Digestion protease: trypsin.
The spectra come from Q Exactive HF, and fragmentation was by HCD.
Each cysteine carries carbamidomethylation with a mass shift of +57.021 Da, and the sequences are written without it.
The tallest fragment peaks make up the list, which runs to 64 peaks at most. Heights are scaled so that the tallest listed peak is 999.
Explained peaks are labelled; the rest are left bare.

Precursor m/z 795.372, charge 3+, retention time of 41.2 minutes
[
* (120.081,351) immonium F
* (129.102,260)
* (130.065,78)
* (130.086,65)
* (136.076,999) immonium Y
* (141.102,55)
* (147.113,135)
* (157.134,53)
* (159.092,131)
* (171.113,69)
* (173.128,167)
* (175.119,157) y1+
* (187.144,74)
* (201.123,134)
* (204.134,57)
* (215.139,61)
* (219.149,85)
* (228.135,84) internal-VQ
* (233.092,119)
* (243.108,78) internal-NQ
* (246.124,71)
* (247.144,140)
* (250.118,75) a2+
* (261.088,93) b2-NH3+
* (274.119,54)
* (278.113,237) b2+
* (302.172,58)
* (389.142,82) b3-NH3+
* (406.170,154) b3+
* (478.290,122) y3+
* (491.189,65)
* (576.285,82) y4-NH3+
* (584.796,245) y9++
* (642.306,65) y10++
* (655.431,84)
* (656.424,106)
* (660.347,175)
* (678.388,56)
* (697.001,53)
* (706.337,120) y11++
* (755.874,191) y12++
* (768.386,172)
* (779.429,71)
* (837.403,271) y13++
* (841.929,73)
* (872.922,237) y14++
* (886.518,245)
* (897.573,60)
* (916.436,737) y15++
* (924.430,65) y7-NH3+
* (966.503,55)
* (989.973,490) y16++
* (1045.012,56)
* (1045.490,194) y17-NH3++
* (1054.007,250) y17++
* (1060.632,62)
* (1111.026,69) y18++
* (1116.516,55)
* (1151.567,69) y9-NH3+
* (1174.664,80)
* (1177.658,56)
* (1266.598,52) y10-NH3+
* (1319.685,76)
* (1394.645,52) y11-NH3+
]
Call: YNQFSAYVQDQVNFSDRFR - secure, 99%
Formula: C107H150N30O33 | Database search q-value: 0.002